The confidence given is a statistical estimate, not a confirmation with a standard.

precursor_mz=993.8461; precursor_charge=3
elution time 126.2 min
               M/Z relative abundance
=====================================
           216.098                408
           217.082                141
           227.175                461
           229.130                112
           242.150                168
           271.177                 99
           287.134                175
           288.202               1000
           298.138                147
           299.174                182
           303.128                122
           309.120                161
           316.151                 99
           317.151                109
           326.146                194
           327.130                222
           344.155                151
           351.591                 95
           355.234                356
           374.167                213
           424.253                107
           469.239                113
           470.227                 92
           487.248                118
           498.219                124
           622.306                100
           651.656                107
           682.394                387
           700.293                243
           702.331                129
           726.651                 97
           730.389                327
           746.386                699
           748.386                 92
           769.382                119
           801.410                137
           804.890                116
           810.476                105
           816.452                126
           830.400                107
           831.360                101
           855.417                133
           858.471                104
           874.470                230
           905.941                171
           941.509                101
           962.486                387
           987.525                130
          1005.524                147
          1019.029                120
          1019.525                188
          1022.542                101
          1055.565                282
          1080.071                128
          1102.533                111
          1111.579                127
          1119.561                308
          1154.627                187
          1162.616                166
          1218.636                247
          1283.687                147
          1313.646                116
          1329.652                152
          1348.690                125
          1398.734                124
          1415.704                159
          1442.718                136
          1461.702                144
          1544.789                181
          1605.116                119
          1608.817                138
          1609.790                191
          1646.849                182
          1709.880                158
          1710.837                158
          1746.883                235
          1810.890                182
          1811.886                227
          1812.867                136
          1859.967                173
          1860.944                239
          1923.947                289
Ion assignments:
y2 288.202
y6 746.386
b2 227.175
y16++ 962.486
b3 355.234
y9 1119.561
y16 1923.947
y9-CH4SO 1055.565
y10 1218.636
b17 1860.944
y15-CH4SO 1746.883
y7 874.470
y15 isotope 1811.886
int STNA 374.167
int QSQ-H2O 326.146
y17++ isotope 1019.525
y10-CH4SO 1154.627
y15 1810.890
y13-CH4SO 1544.789
int TNA 287.134
y16-CH4SO 1859.967
y15++ 905.941
y11-H2O 1329.652
int QSQ 344.155
y8 1005.524
y12 1461.702
y13 1608.817
y14++ 855.417
y8-H2O 987.525
y19++ 1111.579
int SQS 303.128
y17++ 1019.029
y13++ 804.890
y9-NH3 1102.533
b4-H2O 424.253
y7-CH4SO 810.476
y2-NH3 271.177
Peptide call: LIQSQSTNAILTTFNEVNMKPVM(ox)DLR
Certainty: good
Also possible: LIQSQSTNAILTTFNEVNM(ox)KPVMDLR (speculative)
Modifications: oxidation on M23 | Chemical formula: C128H215N35O42S2 | Calculated mass: 2978.5205 Da | Matched intensity: 56% | Bond coverage: 15 of 25 | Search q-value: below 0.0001 | Protein match: Dihydrolipoyllysine-residue succinyltransferase component of 2-oxoglutarate dehydrogenase complex (sucB, Q1LLP8) | Protein positions: 206-231 | Organism: Cupriavidus metallidurans | Neutral mass: 2978.516 Da

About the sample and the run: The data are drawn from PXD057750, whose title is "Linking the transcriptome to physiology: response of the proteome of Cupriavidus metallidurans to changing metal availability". Sample organism: Cupriavidus metallidurans CH34. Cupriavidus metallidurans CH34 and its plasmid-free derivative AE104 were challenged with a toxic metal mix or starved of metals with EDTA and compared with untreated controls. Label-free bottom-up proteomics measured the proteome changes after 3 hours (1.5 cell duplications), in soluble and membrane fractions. Digestion protease: trypsin. Acquisition details: instrument Orbitrap Exploris 480, fragmentation HCD.